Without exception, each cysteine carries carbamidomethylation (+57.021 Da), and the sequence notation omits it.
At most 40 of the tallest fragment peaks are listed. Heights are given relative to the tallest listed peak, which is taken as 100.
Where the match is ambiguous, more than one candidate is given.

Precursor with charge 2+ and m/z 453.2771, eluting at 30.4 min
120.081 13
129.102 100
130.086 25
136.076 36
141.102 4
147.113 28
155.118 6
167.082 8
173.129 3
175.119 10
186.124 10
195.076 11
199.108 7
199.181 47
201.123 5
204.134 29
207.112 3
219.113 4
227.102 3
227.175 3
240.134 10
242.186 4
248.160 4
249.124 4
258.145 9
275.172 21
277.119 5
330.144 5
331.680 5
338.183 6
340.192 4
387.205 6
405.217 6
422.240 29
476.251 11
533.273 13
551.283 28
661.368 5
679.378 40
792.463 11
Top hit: IIKEFAGK (0.99)
Mods: none; Molecular formula: C43H72N10O11; Error: +1.6 ppm; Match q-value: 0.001; Protein: Hemin-binding protein B (hbpB, Q73L11); Precursor neutral mass: 904.540 Da
Peak identities: 129.102 (y1-18), 199.181 (a2), 679.378 (y6), 422.240 (y4), 204.134 (y2), 147.113 (y1), 551.283 (y5), 130.086 (y1-17), 275.172 (y3), 120.081 (immonium F), 533.273 (y5-18), 792.463 (y7), 476.251 (KEFA internal), 186.124 (y2-18), 258.145 (y3-17), 405.217 (y4-17), 661.368 (y6-18), 277.119 (EF internal), 331.680 (y6-17^2), 242.186 (IK internal), 249.124 (EF-28 internal), 340.192 (y6^2), 219.113 (FA internal), 227.175 (b2)

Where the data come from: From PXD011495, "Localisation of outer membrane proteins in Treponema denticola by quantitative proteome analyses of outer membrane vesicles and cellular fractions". This one is from Treponema denticola ATCC 35405. Conditions of this sample: strain: ATCC 35405. Cleavage enzyme: trypsin. MS2 spectra: HCD, acquired on Q Exactive.